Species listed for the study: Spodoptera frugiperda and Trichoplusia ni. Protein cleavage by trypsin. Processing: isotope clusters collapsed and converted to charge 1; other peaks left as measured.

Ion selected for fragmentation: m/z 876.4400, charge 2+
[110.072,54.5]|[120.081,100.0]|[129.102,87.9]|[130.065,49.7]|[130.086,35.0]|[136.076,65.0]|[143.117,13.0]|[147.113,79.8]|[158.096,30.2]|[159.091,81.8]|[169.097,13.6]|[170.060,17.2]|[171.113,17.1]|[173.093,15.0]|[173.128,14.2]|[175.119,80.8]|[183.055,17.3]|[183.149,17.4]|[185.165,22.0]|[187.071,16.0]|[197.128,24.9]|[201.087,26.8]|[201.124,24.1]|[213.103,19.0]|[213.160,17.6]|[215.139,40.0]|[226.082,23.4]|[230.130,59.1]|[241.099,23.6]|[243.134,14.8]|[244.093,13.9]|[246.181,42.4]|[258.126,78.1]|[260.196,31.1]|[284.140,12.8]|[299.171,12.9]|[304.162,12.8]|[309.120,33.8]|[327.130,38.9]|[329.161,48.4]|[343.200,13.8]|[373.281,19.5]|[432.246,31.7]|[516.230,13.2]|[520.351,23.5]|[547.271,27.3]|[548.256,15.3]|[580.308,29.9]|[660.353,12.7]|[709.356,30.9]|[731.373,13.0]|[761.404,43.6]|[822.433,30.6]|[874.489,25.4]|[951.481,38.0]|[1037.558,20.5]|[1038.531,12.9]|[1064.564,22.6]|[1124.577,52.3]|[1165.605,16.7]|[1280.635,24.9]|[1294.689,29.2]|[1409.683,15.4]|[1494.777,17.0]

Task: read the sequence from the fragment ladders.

With m/z 876.4400 and charge 2+, the precursor has a neutral mass of 1750.865 Da.

y series read C-terminus first; origin at water plus a proton (19.018):
y1 147.113: +128.095 = K
y2 246.181: +99.068 = V
y ion 432.246: +186.065 = a gap that could be W, or A + D, or E + G
y ion 547.271: +115.025 = D
y ion 660.353: +113.082 = L/I
y ion 761.404: +101.051 = T
y ion 874.489: +113.085 = L/I
y ion 1037.558: +163.069 = Y
y ion 1124.577: +87.019 = S
y ion 1294.689: +170.112 = a gap that could be A + V, or G + L/I
y ion 1494.777: +200.088 = a gap that could be A + E
From: last y ion; to: whole peptide (MH+); difference: 257.10 = a gap that could be C(+57.02) + P, or E + Q

b series, N-terminal end first, starting from the mass of a proton (1.007):
b2 258.126: +257.119 = a gap that could be A + W, or E + K, or E + Q
b3 329.161: +71.035 = A

Joining the ladders at b 329.161 and y 1294.689: 129.03 = E

Together the steps give [257.119]AE[170.112]SYLTLD[186.065]VK, with each open stretch written as its mass. Leu and Ile weigh the same, so both are written L.

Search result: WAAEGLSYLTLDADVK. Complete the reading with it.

Gap 257.119 -> WA (257.116)
Gap 170.112 -> GL (170.106)
Gap 186.065 -> AD (186.064)
The peptide's calculated mass is 1750.878 Da.

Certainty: 0.90
Ion assignments:
- y1-H2O, 129.102
- immonium W, 159.091
- y1, 147.113
- b2, 258.126
- immonium Y, 136.076
- a2, 230.130
- y10, 1124.577
- b3, 329.161
- y7, 761.404
- y2, 246.181
- y1-NH3, 130.086
- y4, 432.246
- y12, 1294.689
- y5, 547.271
- y8, 874.489
- y9, 1037.558
- y14, 1494.777
- y3-H2O, 343.200
- y6, 660.353